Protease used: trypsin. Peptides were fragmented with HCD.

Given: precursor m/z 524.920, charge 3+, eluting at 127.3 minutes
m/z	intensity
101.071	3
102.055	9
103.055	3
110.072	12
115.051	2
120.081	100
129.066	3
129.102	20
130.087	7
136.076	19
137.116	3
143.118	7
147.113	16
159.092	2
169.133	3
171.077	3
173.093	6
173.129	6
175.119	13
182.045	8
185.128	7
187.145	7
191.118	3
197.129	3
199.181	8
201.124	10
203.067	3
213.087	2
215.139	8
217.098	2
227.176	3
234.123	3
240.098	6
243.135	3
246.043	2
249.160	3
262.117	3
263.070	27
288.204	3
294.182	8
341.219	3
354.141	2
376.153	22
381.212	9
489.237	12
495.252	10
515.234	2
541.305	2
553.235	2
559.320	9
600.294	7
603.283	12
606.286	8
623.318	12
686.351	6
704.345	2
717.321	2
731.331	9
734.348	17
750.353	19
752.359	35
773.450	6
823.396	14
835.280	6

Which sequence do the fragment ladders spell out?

Precursor: m/z 524.920; charge: 3+; neutral mass: 1571.738 Da.

From the C-terminus, the y series, with water plus one proton (19.018) as its origin:
y1 147.113: +128.095 = K
y2 294.182: +147.069 = F
y3 381.212: +87.030 = S
y4 495.252: +114.040 = N
y5 623.318: +128.066 = Q
y6 752.359: +129.041 = E
y7 823.396: +71.037 = A
Delta mass, final y ion to intact peptide (MH+): 749.35 = a gap (residues unknown)

b ladder, starting at 1.007 for a proton, read from the N-terminus:
b2 263.070: +262.063 = a gap that fits D + M(+15.99), or M + M (order open)
b3 376.153: +113.083 = L/I
b4 489.237: +113.084 = L/I
b5 603.283: +114.046 = N
b6 750.353: +147.070 = F

What the steps support is [262.063]LLNFAEQNSFK; they leave the rest open. Any L could be I.

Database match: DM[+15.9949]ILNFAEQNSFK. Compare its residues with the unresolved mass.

262.063 Da is DM[+15.9949], whose residues add up to 262.062.
The whole peptide comes to 1571.729 Da, against 1571.738 measured.

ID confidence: 0.90
Peaks accounted for:
101.071,imm. Q
102.055,imm. E
120.081,imm. F
129.102,y1-H2O+
130.087,y1-NH3+
147.113,y1+
199.181,internal IL-CO
227.176,internal IL
234.123,internal NF-CO
262.117,internal NF
263.070,b2+
294.182,y2+
341.219,internal ILN
376.153,b3+
381.212,y3+
489.237,b4+
495.252,y4+
603.283,b5+
606.286,y5-NH3+
623.318,y5+
686.351,b6-CH4SO+
734.348,y6-H2O+
750.353,b6+
752.359,y6+
823.396,y7+